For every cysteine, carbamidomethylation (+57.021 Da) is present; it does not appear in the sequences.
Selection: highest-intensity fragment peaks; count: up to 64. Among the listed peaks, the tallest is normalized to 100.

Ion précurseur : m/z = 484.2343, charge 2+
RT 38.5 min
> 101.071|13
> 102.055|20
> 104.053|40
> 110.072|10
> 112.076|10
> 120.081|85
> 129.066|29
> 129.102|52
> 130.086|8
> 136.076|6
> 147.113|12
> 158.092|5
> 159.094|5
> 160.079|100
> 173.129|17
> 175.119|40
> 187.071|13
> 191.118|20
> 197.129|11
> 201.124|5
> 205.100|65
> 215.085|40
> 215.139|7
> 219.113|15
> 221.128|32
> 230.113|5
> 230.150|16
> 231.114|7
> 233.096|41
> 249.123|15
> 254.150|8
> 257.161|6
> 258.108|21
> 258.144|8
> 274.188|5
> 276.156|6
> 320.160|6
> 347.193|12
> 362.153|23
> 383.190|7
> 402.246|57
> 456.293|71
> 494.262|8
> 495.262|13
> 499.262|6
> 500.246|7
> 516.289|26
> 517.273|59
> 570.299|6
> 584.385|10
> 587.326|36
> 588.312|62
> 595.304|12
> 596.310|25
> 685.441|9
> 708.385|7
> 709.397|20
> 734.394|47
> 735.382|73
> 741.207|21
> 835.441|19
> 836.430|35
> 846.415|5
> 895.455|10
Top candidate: MTCRLMR [50%]
Observed mass: 966.454 Da
Explained peaks: {"imm M": 104.053, "y1-17": 158.092, "y1": 175.119, "a2": 205.100, "b2-18": 215.085, "b2": 233.096, "y5": 735.382, "y6": 836.430}

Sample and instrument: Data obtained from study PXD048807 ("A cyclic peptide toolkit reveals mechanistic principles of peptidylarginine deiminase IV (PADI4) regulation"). Organism(s): Mus musculus. Conditions of this sample: strain: E14 mouse embryonic stem cells; material: cell lysate; genotype: stable expression of human PADI4; extract: cyclic peptide pull-down. The digesting enzyme was trypsin. Instrument and fragmentation method: Q Exactive, HCD.